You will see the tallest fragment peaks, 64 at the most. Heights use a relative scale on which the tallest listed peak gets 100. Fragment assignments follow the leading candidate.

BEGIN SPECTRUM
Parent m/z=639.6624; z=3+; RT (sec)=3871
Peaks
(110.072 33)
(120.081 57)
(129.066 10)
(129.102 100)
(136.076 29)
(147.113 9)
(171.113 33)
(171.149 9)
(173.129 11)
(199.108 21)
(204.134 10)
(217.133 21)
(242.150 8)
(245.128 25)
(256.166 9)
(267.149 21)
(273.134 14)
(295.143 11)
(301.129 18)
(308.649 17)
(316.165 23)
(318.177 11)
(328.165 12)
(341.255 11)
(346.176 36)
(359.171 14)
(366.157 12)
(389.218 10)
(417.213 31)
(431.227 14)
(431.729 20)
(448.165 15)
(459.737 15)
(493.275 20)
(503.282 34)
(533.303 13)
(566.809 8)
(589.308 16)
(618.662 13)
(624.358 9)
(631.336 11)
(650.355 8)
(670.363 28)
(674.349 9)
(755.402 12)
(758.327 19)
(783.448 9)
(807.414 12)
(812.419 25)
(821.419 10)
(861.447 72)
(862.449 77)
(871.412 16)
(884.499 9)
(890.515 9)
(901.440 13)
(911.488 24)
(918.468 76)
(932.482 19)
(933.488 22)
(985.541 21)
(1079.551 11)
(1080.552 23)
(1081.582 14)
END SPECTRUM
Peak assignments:
  110.072 immonium H
  120.081 immonium F
  129.102 y1-H2O
  136.076 immonium Y
  147.113 y1
  204.134 y2
  273.134 a2
  301.129 b2
  318.177 y3
  359.171 internal PFN
  448.165 b3
  459.737 y8 2+
  674.349 y6
  758.327 b6
  807.414 b7-CH4SO
  821.419 y7
  871.412 b7
  901.440 y8-NH3
  918.468 y8
Proposed peptides:
* HYM(ox)PVNLKPFNLENGK (high)
PTMs: oxidation on M3
Molecular formula: C87H133N23O24S
Theoretical neutral mass: 1915.9615 Da
Precursor error: +2.0 ppm
Backbone bonds with an ion: 10 of 15
Observed mass: 1915.965 Da
Order not fixed by the main ion series: H1-Y2, P4-N6, N11-E13
Probable second peptide in the scan: TPFAPNFPASTK, charge 2, m/z 639.33; its peaks: b2 199.108, b3 346.176, b4 417.213, y5 503.282, y6 650.355, y8 861.447, y9 932.482, y10 1079.551

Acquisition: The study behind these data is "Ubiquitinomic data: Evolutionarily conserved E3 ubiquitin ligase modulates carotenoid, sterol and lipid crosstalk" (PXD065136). Organism of origin: Phaffia rhodozyma. Recorded for this sample: strain: CBS 6938; material: cells; time: 12 h culture; extract: K-ε-GG ubiquitin remnant peptide enrichment. The digestion used trypsin. Spectra were recorded on Q Exactive HF-X using HCD fragmentation.